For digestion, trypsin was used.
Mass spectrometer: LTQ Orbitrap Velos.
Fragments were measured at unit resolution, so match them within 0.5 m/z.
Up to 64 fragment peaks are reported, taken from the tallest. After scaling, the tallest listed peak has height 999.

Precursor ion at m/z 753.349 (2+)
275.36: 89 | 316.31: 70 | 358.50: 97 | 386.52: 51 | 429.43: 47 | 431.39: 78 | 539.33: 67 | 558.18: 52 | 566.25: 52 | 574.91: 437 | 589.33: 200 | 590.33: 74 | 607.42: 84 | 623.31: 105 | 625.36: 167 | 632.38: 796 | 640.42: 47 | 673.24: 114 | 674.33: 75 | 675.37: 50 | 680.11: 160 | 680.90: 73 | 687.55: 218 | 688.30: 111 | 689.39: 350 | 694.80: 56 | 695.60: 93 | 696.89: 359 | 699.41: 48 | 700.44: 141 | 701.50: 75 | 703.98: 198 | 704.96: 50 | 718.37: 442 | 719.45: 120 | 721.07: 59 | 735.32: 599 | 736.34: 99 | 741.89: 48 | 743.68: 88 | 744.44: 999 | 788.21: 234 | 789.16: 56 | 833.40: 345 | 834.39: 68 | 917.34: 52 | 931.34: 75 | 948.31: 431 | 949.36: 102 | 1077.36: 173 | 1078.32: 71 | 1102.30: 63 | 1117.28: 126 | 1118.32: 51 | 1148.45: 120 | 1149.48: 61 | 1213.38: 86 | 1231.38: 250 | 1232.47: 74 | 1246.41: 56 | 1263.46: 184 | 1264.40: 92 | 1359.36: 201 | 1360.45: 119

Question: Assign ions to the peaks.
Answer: 589.33 -> y5, 718.37 -> y6, 833.40 -> y7, 948.31 -> y8, 1077.36 -> y9, 539.33 -> y9^2, 1148.45 -> y10, 574.91 -> y10^2, 1263.46 -> y11, 632.38 -> y11^2, 696.89 -> y12^2, 558.18 -> b5, 673.24 -> b6, 788.21 -> b7, 917.34 -> b8, 1102.30 -> b10, 1231.38 -> b11, 931.34 -> y8-NH3, 1246.41 -> y11-NH3, 623.31 -> y11-H2O^2, 1213.38 -> b11-H2O, 744.44 -> prec-H2O^2, 590.33 -> y5 M+1, 719.45 -> y6 M+1, 789.16 -> b7 M+1, 834.39 -> y7 M+1, 949.36 -> y8 M+1, 1078.32 -> y9 M+1, 1149.48 -> y10 M+1, 1232.47 -> b11 M+1, 1264.40 -> y11 M+1

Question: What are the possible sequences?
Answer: IEDAEDDEGKEKK - 99%

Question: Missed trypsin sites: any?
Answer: 2, after K10 and K12.